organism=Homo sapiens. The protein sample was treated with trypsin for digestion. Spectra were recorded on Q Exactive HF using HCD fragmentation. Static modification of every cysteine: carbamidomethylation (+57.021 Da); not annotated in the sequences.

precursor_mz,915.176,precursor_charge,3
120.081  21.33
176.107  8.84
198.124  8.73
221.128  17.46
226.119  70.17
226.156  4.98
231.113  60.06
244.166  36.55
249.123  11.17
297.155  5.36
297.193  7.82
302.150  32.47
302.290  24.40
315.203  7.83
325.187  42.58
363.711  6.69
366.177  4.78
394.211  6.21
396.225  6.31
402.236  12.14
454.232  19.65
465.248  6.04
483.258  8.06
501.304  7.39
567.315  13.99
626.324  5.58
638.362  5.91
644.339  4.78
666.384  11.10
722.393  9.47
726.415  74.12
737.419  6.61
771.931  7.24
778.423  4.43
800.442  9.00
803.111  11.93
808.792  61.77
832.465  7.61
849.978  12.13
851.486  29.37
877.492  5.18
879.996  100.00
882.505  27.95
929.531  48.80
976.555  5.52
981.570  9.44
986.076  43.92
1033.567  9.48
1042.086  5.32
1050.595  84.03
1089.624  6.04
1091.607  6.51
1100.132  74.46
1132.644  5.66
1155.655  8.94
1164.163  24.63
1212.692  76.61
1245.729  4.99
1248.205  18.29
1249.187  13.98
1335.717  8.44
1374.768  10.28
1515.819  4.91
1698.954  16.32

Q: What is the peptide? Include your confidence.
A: FTAPQVELVGPRLPGAEVGVPQVSAPK
P(correct): 99%

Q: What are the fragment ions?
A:
- 244.166: y2
- 315.203: y3
- 402.236: y4
- 501.304: y5
- 726.415: y7
- 363.711: y7(2+)
- 882.505: y9
- 981.570: y10
- 1335.717: y14
- 851.486: y17(2+)
- 879.996: y18(2+)
- 929.531: y19(2+)
- 986.076: y20(2+)
- 1050.595: y21(2+)
- 1100.132: y22(2+)
- 1164.163: y23(2+)
- 1212.692: y24(2+)
- 808.792: y24(3+)
- 1248.205: y25(2+)
- 249.123: b2
- 644.339: b6
- 226.156: y2-H2O
- 297.193: y3-H2O
- 1042.086: y21-NH3(2+)
- 1091.607: y22-NH3(2+)
- 1155.655: y23-NH3(2+)
- 231.113: b2-H2O
- 302.150: b3-H2O
- 626.324: b6-H2O
- 221.128: a2
- 198.124: PQ-CO internal
- 226.119: PQ internal
- 297.155: APQ internal
- 325.187: PQV internal
- 396.225: APQV internal
- 454.232: PQVE internal
- 483.258: PQVSA internal
- 567.315: PQVEL internal
- 666.384: PQVELV internal
- 120.081: Imm-F